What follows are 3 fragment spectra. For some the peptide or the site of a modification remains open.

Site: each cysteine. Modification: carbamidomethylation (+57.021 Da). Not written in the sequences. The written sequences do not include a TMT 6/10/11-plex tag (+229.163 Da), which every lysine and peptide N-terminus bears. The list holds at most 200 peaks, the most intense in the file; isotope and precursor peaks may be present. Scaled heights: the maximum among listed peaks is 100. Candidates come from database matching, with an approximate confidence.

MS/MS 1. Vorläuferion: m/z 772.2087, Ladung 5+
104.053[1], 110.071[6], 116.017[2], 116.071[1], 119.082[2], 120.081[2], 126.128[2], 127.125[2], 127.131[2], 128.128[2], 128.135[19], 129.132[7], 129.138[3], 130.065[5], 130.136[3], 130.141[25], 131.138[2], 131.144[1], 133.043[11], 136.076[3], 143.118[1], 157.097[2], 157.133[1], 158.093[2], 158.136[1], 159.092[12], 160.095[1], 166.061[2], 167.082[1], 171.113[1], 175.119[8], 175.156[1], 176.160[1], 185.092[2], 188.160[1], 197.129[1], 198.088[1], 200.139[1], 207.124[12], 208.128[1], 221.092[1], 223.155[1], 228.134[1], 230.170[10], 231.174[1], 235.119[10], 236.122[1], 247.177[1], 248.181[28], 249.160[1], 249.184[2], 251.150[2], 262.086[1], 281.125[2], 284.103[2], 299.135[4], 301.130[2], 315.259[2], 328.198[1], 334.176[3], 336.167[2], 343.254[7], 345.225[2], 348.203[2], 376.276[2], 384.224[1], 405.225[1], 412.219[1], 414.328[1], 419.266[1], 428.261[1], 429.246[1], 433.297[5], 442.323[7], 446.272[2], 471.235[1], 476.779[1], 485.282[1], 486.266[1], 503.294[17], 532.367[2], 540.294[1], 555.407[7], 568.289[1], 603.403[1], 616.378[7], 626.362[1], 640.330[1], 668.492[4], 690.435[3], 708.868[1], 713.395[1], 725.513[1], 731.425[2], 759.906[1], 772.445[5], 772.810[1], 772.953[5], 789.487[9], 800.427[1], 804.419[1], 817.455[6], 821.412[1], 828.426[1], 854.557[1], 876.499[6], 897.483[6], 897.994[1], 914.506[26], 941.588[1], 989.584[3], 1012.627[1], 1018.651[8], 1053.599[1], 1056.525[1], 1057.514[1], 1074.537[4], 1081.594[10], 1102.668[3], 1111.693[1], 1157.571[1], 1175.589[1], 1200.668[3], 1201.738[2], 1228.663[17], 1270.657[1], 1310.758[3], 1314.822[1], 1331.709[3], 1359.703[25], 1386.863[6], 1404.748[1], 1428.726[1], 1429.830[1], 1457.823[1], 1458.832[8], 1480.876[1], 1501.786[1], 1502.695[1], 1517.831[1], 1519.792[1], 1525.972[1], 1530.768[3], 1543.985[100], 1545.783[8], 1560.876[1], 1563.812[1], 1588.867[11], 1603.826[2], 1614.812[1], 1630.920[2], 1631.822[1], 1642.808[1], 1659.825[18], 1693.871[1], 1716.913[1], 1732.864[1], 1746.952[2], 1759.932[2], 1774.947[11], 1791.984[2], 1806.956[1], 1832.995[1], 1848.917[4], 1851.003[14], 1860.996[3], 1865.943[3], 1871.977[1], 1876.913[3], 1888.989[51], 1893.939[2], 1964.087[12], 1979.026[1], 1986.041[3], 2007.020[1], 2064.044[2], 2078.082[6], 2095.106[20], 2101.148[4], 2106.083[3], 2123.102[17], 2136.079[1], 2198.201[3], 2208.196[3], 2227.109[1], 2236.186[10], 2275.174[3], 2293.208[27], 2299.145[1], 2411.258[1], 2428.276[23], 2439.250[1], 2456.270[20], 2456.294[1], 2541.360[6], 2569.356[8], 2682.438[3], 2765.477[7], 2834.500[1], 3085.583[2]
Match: LIQERGWEFM[Oxidation]WNERLGYILTCPSNLGTGLR via the M+2 peak, probability 75%; or none of these, probability 25%
Measured neutral mass: 3856.007 Da (M+2 peak)
Fragment assignments:
y1	175.119
y3	345.225
y4	446.272
y5	503.294
y6	616.378
y8	817.455
y9	914.506
y10	1074.537
y11	1175.589
b1	343.254
y1-NH3	158.093
y3-NH3	328.198
y4-H2O	428.261
y4-NH3	429.246
y5-H2O	485.282
y5-NH3	486.266
y7-NH3	713.395
y8-NH3	800.427
y9-NH3	897.483
y10-H2O	1056.525
y10-NH3	1057.514
y11-H2O	1157.571
y12-H2O	1270.657
y15-H2O	1603.826
y16-H2O	1716.913
a1	315.259
immonium M	104.053
immonium F	120.081
immonium C(cam)	133.043
immonium Y	136.076
immonium W	159.092
cleaved tag	230.170
tag reporter	126.128
tag reporter	127.125
tag reporter	127.131
tag reporter	128.128
tag reporter	128.135
tag reporter	129.132
tag reporter	129.138
tag reporter	130.136
tag reporter	130.141
tag reporter	131.138
tag reporter	131.144
immonium W M+1	160.095
cleaved tag M+1	231.174

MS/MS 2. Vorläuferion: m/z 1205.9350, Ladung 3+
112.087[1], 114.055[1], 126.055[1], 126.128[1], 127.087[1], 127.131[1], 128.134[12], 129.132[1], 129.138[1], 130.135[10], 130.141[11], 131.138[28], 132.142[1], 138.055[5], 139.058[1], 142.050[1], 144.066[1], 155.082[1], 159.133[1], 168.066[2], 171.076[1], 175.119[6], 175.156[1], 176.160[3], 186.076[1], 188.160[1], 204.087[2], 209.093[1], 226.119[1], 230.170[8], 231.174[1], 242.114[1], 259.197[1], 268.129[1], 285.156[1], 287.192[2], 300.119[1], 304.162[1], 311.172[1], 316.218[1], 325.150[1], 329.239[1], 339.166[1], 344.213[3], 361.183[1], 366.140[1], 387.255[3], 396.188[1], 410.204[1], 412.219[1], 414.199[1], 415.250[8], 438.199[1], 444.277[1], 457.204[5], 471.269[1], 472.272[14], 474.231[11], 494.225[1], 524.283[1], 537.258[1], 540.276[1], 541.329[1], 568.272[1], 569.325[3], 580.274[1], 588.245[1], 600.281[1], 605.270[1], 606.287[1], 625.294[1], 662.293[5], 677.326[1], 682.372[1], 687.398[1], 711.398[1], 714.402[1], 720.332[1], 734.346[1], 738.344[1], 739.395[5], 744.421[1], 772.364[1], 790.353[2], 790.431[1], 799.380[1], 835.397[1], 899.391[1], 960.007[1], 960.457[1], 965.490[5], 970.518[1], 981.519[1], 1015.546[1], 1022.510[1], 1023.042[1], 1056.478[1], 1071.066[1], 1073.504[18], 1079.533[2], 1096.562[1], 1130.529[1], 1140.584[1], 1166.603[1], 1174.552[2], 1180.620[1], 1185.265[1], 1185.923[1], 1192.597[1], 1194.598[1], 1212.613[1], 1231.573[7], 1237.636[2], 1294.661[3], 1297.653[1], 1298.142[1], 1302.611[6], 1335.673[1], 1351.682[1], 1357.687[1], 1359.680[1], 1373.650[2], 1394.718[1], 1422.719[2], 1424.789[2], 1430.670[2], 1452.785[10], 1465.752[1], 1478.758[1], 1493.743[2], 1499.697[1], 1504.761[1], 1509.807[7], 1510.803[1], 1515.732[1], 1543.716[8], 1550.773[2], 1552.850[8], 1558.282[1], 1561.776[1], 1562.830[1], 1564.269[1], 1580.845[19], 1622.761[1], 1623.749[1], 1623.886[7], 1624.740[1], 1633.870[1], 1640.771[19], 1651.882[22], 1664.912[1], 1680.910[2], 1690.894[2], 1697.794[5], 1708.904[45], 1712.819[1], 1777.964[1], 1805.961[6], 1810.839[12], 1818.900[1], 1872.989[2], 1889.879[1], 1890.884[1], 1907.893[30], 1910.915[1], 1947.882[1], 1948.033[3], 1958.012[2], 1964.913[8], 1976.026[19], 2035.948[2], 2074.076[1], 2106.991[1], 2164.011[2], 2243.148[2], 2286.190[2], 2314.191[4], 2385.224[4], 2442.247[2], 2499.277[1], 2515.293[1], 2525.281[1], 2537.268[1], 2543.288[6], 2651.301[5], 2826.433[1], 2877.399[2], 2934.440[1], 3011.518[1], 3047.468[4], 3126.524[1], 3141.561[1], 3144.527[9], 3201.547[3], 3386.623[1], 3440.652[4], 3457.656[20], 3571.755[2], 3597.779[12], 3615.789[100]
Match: GGAGPP[Oxidation]GP[Oxidation]EGGKGAAGPP[Oxidation]GPP[Oxidation]GAAGTP[Oxidation]GLQGMP[Oxidation]GER, probability 50%; or none of these, probability 50%
Measured neutral mass: 3614.783 Da
Fragment assignments:
y1	175.119
y2	304.162
y3	361.183
y4	474.231
y5	605.270
y6	662.293
y7	790.353
y9	960.457
y10	1073.504
y10++	537.258
y11	1174.552
y12	1231.573
y13	1302.611
y14	1373.650
y15	1430.670
y16	1543.716
y16++	772.364
y17	1640.771
y18	1697.794
y19	1810.839
y20	1907.893
y21	1964.913
y22	2035.948
y23	2106.991
y24	2164.011
y29	2877.399
y30	2934.440
y31	3047.468
y32	3144.527
y33	3201.547
b1	287.192
b2	344.213
b3	415.250
b4	472.272
b5	569.325
b6	682.372
b7	739.395
b12	1452.785
b13	1509.807
b14	1580.845
b15	1651.882
b16	1708.904
b17	1805.961
b18++	960.007
b19	1976.026
b22	2243.148
b23	2314.191
b24	2385.224
b25	2442.247
b26	2543.288
b29	2826.433
b31	3011.518
y4-NH3	457.204
y5-NH3	588.245
y10-NH3	1056.478
y17-H2O	1622.761
y20-H2O	1889.879
y21-NH3	1947.882
y31-NH3++	1515.732
y32-H2O	3126.524
b14-H2O	1562.830
b15-H2O	1633.870
b16-H2O	1690.894
b19-H2O	1958.012
b25-H2O++	1212.613
b26-H2O	2525.281
b35-NH3++	1712.819
a1	259.197
a2	316.218
a3	387.255
a4	444.277
a5	541.329
a7	711.398
a12	1424.789
a14	1552.850
a15	1623.886
a16	1680.910
a17	1777.964
a19	1948.033
a23	2286.190
a26	2515.293
parent	3615.789
GP-CO internal	127.087
GP internal	155.082
P[Oxidation]G internal	171.076
AGP internal	226.119
P[Oxidation]GA internal	242.114
GPP[Oxidation] internal	268.129
GP[Oxidation]E internal	300.119
GPP[Oxidation]G internal	325.150
AGPP[Oxidation] internal	339.166
PP[Oxidation]GAA internal	410.204
P[Oxidation]GLQ internal	412.219
P[Oxidation]GPP[Oxidation]G internal	438.199
P[Oxidation]GLQGM internal	600.281
P[Oxidation]EGGK internal	714.402
immonium R-NH3	112.087
cleaved tag	230.170
tag reporter	126.128
tag reporter	127.131
tag reporter	128.134
tag reporter	129.132
tag reporter	129.138
tag reporter	130.135
tag reporter	130.141
tag reporter	131.138
tag reporter M+1	132.142
cleaved tag M+1	231.174
b13 M+1	1510.803
y20-H2O M+1	1890.884

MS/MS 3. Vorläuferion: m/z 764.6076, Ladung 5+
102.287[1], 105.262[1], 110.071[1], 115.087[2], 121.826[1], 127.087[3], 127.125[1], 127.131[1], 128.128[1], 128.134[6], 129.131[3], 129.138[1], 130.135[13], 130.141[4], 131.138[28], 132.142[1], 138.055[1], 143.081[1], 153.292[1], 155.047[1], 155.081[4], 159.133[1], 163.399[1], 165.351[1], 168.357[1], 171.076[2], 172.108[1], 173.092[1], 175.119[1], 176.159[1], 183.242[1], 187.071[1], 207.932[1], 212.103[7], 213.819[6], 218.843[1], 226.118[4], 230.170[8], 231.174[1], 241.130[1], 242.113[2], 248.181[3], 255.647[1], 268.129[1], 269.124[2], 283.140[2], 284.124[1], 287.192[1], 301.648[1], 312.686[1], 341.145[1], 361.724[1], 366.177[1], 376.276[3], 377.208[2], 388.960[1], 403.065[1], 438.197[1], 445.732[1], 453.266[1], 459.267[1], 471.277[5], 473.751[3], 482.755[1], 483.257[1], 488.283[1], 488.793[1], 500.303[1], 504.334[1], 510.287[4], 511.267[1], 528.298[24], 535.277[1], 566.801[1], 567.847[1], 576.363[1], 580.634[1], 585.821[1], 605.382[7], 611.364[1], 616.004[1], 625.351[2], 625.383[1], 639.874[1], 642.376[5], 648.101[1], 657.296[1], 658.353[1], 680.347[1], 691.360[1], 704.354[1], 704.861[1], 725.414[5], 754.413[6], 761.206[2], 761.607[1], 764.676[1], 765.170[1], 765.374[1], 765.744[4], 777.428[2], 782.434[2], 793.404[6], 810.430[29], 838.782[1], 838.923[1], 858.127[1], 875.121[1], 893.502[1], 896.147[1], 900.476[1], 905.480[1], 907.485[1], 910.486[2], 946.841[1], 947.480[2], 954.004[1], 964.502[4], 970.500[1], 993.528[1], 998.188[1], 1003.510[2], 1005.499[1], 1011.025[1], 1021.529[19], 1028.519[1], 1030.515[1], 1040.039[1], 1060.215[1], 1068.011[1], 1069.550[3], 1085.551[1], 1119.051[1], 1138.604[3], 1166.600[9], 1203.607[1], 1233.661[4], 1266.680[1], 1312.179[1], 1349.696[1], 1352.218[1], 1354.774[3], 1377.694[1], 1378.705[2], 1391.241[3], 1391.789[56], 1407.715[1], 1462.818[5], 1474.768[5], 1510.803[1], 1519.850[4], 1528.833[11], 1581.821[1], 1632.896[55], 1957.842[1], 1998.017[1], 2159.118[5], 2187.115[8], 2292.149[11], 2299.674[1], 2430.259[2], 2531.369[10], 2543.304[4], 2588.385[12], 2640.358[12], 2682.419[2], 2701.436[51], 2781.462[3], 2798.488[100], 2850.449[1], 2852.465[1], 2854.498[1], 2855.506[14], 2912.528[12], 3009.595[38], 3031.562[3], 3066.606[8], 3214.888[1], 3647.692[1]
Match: GPSGPQGPGGPP[Oxidation]GPKGNSGEP[Oxidation]GAP[Oxidation]GSKGDTGAK, probability 80%; or none of these, probability 20%
Measured neutral mass: 3818.002 Da
Fragment assignments:
y1	376.276
y3	504.334
y4	605.382
y6	777.428
y7++	567.847
y8++	611.364
y9++	639.874
y10	1391.789
y11	1462.818
y11+++	488.283
y12	1519.850
y13	1632.896
y20	2531.369
y21	2588.385
y22	2701.436
y23	2798.488
y24	2855.506
y25	2912.528
y26	3009.595
y27	3066.606
b1	287.192
b3	471.277
b4	528.298
b5	625.351
b7	810.430
b8	907.485
b9	964.502
b10	1021.529
b20	2187.115
y18-NH3++	1030.515
y23-NH3	2781.462
y23-NH3++	1391.241
b3-H2O	453.266
b4-H2O	510.287
b7-NH3	793.404
b9-NH3	947.480
b10-H2O	1003.510
b20-NH3++	1085.551
a4	500.303
a7	782.434
a10	993.528
a20	2159.118
parent-NH3^5	761.206
GP-CO internal	127.087
P[Oxidation]G-CO internal	143.081
GP internal	155.081
P[Oxidation]G internal	171.076
GE internal	187.071
GPG internal	212.103
PQ internal	226.118
PSG internal	242.113
GPP[Oxidation] internal	268.129
GPGG internal	269.124
GPQ internal	283.140
P[Oxidation]GPK internal	625.383
cleaved tag	230.170
tag reporter	127.125
tag reporter	127.131
tag reporter	128.128
tag reporter	128.134
tag reporter	129.131
tag reporter	129.138
tag reporter	130.135
tag reporter	130.141
tag reporter	131.138
tag reporter M+1	132.142
cleaved tag M+1	231.174

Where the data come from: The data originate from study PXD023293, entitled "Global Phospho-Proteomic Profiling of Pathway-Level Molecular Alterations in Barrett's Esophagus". Material from Homo sapiens was analysed. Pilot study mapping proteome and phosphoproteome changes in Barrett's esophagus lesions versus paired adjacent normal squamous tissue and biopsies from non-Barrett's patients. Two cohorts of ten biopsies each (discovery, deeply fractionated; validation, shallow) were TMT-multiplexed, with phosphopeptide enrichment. The protease here was trypsin. The data come from Q Exactive HF-X. The software merged each recognised isotope cluster into one peak at charge 1.